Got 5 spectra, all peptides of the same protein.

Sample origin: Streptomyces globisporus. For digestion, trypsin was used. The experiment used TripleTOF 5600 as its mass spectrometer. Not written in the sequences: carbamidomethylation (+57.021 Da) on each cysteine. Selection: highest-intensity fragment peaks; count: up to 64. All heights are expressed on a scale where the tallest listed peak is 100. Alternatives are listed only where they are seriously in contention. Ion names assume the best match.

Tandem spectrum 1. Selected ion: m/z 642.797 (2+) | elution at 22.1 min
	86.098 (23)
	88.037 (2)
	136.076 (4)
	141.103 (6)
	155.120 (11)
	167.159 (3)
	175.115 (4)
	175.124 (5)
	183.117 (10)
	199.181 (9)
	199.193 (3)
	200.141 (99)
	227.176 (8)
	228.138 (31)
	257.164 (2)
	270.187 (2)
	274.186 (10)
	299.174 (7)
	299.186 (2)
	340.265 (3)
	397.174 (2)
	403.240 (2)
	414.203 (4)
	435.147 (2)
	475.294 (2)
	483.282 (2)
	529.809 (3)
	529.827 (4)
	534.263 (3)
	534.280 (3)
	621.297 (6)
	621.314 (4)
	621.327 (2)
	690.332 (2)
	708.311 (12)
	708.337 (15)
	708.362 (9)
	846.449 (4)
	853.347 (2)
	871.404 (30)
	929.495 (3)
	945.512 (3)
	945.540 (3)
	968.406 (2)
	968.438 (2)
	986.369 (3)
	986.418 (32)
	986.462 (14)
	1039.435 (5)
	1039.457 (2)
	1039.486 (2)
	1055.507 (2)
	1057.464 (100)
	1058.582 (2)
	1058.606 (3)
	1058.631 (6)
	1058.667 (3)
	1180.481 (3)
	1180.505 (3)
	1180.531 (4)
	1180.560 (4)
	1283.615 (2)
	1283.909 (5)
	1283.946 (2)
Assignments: 274.186 [y2], 534.263 [y4], 621.297 [y5], 708.337 [y6], 871.404 [y7], 986.418 [y8], 1057.464 [y9], 228.138 [b2], 299.174 [b3], 414.203 [b4], 257.164 [y2-17], 690.332 [y6-18], 968.406 [y8-18], 1039.457 [y9-18], 397.174 [b4-17], 200.141 [a2], 86.098 [imm(L/I)], 136.076 [imm(Y)]
Rank 1: NIADYSSMEVR
Certainty: 0.99
Close rivals: none in contention

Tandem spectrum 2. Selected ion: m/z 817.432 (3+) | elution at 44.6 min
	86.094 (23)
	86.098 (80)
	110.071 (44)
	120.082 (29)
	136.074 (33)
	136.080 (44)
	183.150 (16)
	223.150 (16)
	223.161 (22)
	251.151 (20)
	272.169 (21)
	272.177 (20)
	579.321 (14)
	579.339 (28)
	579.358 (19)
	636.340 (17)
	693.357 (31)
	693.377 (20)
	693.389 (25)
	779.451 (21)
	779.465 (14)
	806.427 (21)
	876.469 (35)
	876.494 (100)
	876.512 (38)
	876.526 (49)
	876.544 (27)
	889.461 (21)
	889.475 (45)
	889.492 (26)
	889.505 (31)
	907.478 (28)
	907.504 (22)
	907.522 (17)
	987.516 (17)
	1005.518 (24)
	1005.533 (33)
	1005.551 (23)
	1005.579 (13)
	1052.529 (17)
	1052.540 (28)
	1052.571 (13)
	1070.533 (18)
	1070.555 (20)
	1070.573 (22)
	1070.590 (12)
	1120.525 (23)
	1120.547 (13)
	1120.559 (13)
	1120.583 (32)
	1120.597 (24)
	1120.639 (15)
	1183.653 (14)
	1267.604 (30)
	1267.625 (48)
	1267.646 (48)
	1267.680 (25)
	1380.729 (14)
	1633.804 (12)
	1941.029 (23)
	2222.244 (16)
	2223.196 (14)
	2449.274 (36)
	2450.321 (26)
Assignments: 272.169 [y2], 579.339 [y5], 779.451 [y7], 876.512 [y8], 1005.551 [y9], 1120.583 [y10], 1267.646 [y11], 1380.729 [y12], 251.151 [b2], 636.340 [b7], 693.377 [b8], 907.504 [b10], 1070.555 [b11], 1183.653 [b12], 889.492 [b10-18], 1052.540 [b11-18], 86.098 [imm(L/I)], 110.071 [imm(H)], 120.082 [imm(F)], 136.074 [imm(Y)]
Rank 1: HLGSGLAGLTYIFDEPSIGLHPR
Certainty: 0.99
Close rivals: none in contention

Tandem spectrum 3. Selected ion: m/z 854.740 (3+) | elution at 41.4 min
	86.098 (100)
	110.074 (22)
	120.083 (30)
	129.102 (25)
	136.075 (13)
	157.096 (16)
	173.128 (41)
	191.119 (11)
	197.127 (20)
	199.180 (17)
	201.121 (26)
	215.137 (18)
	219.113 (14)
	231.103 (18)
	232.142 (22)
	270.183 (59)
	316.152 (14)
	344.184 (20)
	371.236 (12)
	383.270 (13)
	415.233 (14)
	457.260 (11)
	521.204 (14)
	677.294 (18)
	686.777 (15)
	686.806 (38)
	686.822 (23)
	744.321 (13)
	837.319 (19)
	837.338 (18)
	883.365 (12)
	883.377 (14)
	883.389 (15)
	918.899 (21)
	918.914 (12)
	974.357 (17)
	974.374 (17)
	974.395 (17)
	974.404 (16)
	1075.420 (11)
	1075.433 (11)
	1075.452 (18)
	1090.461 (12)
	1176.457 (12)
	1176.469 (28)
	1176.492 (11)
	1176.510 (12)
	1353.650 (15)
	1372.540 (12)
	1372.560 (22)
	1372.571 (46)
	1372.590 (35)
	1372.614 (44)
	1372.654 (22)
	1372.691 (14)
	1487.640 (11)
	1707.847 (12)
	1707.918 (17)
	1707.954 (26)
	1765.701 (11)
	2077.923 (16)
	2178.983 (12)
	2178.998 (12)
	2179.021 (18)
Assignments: 232.142 [y2], 521.204 [y4], 677.294 [y6], 837.338 [y7], 974.395 [y8], 1075.433 [y9], 1176.492 [y10], 1372.614 [y12], 686.806 [y12^2], 1487.640 [y13], 744.321 [y13^2], 883.377 [y15^2], 918.899 [y16^2], 1090.461 [y19^2], 157.096 [b2], 270.183 [b3], 383.270 [b4], 1707.847 [b16-18], 129.102 [a2], 191.119 [internal AF-28], 197.127 [internal PV], 219.113 [internal AF], 344.184 [internal ITE], 86.098 [imm(L/I)], 110.074 [imm(H)], 120.083 [imm(F)]
Rank 1: GVIITELAFMDPVTTHCGVCEGR
Certainty: 0.99
Close rivals: none in contention

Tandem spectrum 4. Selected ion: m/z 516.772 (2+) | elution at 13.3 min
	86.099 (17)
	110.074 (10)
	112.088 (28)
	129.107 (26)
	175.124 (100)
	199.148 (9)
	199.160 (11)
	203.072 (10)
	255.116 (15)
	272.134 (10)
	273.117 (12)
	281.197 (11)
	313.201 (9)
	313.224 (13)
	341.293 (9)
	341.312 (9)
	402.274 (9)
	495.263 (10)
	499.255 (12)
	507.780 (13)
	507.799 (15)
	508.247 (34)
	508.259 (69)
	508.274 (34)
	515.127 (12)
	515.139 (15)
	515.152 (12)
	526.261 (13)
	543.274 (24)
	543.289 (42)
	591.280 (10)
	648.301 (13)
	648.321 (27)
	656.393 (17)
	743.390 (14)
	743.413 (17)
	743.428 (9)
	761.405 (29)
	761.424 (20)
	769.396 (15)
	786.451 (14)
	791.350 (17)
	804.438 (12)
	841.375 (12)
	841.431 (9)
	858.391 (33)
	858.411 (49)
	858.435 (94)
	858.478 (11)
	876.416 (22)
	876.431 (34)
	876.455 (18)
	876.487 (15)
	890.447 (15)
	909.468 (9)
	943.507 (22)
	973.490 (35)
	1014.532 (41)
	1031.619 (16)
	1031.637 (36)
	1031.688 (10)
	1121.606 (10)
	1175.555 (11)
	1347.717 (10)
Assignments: 648.321 [y6], 761.424 [y7], 876.431 [y8], 272.134 [b2], 543.289 [b5], 743.413 [b7], 858.435 [b8], 273.117 [y2-17], 526.261 [b5-17], 507.780 [parent-18^2], 508.259 [parent-17^2], 86.099 [imm(L/I)], 112.088 [imm(R-17)]
Rank 1: RDLSALSDR
Certainty: 0.99
Close rivals: none in contention

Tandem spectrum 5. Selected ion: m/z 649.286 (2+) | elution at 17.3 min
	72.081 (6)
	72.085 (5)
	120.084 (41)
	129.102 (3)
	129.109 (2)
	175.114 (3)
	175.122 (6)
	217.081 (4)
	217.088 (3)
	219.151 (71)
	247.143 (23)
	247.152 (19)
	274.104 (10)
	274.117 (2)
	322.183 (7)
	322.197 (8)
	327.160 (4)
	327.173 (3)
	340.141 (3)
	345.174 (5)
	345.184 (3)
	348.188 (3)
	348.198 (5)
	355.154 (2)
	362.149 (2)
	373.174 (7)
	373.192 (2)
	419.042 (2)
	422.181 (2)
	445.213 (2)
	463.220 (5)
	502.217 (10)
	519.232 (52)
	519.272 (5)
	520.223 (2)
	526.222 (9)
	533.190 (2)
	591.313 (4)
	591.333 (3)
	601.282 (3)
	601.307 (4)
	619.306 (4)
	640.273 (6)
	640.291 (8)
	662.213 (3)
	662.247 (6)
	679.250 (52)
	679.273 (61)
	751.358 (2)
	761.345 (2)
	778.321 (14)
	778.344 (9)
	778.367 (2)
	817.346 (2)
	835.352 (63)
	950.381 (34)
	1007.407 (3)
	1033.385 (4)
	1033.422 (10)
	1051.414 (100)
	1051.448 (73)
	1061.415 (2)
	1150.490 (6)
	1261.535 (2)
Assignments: 175.122 [y1], 422.181 [y3], 519.232 [y4], 679.273 [y5], 340.141 [y5^2], 778.344 [y6], 835.352 [y7], 950.381 [y8], 1051.414 [y9], 526.222 [y9^2], 1150.490 [y10], 247.143 [b2], 348.188 [b3], 463.220 [b4], 619.306 [b6], 502.217 [y4-17], 662.247 [y5-17], 817.346 [y7-18], 1033.422 [y9-18], 445.213 [b4-18], 601.307 [b6-18], 219.151 [a2], 591.313 [a6], 640.273 [parent-18^2], 217.081 [internal TD], 274.104 [internal TDG], 373.174 [internal VTDG], 72.081 [imm(V)]
Rank 1: FVTDGVCPSCR
Certainty: 0.99
Close rivals: none in contention

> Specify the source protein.
UvrABC system protein A (Q8GMI3).

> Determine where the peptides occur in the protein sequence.
RDLSALSDR (267-275), FVTDGVCPSCR (283-293), NIADYSSMEVR (310-320), HLGSGLAGLTYIFDEPSIGLHPR (378-400), GVIITELAFMDPVTTHCGVCEGR (590-612).

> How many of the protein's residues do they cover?
Coverage by residue: 77 of 784 (10%).